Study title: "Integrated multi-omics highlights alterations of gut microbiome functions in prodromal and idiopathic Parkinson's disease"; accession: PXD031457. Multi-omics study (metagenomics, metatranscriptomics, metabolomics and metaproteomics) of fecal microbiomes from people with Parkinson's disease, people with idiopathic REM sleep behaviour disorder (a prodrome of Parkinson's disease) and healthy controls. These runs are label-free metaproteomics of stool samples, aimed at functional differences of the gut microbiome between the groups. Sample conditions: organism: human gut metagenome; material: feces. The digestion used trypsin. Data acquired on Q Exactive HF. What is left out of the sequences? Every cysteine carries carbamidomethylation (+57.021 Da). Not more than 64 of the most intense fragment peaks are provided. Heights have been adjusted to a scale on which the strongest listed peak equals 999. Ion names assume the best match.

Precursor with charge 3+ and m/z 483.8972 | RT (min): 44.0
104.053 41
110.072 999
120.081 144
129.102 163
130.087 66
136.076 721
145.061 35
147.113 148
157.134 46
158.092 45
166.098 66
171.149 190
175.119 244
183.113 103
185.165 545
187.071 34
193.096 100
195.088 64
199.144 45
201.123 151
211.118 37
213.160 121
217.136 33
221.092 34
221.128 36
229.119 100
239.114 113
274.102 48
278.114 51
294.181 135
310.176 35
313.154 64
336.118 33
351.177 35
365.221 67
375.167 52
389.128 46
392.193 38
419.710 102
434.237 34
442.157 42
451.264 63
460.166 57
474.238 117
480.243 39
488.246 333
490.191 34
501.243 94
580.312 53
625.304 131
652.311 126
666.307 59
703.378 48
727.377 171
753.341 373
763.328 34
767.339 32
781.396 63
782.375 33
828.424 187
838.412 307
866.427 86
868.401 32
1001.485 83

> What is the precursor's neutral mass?
1448.670 Da, which is the difference m/z − 1.00728 multiplied by 3.

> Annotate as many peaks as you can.
110.072 = immonium H, 136.076 = immonium Y, 488.246 = y4, 838.412 = y8, 175.119 = y1, 201.123 = a2, 625.304 = y5, 419.710 = y8^2, 229.119 = b2, 193.096 = internal GY-CO, 501.243 = y9^2, 1001.485 = y9, 313.154 = y5^2, 781.396 = y7, 278.114 = internal YGG, 158.092 = y1-NH3, 351.177 = internal GGVH, 221.092 = internal GY, 336.118 = internal DGY

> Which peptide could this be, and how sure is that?
LDGYYGGVHPSER (prob. 99%)